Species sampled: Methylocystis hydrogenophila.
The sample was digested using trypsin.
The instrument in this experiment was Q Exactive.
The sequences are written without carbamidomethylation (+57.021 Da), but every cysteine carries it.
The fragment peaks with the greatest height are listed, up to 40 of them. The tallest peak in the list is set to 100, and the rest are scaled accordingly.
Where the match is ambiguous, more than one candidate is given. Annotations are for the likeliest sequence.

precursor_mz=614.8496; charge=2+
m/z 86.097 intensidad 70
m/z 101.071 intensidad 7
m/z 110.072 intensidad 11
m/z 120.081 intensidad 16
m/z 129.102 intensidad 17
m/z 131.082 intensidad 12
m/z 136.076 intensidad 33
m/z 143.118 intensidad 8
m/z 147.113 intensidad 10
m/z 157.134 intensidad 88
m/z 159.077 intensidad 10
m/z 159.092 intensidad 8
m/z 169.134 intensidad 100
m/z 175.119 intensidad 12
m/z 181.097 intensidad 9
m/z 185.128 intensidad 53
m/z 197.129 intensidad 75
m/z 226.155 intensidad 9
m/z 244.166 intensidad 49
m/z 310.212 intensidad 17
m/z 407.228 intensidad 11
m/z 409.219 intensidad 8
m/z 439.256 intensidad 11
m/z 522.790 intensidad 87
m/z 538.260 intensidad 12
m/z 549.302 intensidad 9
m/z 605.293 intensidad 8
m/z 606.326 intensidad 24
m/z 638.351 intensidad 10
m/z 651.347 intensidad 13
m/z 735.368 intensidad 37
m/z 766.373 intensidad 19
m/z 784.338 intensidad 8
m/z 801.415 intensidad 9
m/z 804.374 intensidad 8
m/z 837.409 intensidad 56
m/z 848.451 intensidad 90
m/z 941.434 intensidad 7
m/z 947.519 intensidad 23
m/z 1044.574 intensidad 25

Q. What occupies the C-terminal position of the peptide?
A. K, lysine.

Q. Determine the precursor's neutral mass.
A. The expression (m/z − 1.00728) × 2 evaluates to 1227.685 Da.

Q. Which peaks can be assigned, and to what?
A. 147.113 (y1 +K), 244.166 (y2 +P), 407.228 (y3 +Y), 549.302 (y5 +AA), 606.326 (y6 +G), 735.368 (y7 +E), 848.451 (y8 +L), 947.519 (y9 +V), 1044.574 (y10 +P), 522.790 (y10^2), 185.128 (b2 +LA), 129.102 (y1-H2O), 226.155 (y2-H2O), 157.134 (a2), 169.134 (int(PV-CO)), 197.129 (int(PV)), 310.212 (int(PVL)), 439.256 (int(PVLE)), 86.097 (imm. L/I), 136.076 (imm. Y)

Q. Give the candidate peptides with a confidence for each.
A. LAPVLEGAAYPK - 99%

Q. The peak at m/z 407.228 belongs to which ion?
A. m/z 407.228: y3, the last 3 residues (YPK), charge 1+.